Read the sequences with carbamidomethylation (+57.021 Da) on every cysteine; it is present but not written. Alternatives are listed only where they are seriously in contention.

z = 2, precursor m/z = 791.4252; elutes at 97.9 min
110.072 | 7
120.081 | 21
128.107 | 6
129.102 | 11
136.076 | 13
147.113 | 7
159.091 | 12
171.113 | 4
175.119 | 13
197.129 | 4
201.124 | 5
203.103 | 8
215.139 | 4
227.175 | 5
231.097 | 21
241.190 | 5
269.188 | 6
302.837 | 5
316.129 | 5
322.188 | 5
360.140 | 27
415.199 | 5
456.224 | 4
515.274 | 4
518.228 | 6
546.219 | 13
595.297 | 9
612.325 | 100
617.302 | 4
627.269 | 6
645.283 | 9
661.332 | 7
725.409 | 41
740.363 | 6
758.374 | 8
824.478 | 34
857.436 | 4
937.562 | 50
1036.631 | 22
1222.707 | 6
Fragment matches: [(175.119, "y1 +R"), (515.274, "y4 +PWG"), (612.325, "y5 +P"), (725.409, "y6 +L"), (824.478, "y7 +V"), (937.562, "y8 +L"), (1036.631, "y9 +V"), (1222.707, "y10 +W"), (231.097, "b2 +TE"), (360.140, "b3 +E"), (546.219, "b4 +W"), (645.283, "b5 +V"), (758.374, "b6 +L"), (857.436, "b7 +V"), (595.297, "y5-NH3"), (740.363, "b6-H2O"), (203.103, "a2"), (316.129, "int(EW)"), (415.199, "int(EWV)"), (159.091, "immonium W")]
Call: TEEWVLVLPPWGR
Match probability: 99%
Formula: C76H112N18O19; Precursor mass error: +0.5 ppm; Bond coverage: 9 of 12; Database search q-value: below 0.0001; Source protein: GDP-fucose protein O-fucosyltransferase 2 (Pofut2, Q8VHI3); Location: 76-88; Observed mass: 1580.836 Da

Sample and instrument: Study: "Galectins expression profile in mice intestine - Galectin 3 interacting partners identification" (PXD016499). The origin of the sample is Mus musculus. Sample details: strain: C57BL/6; material: jejunum enterocytes. The digest was prepared with trypsin. Fragmentation type: HCD.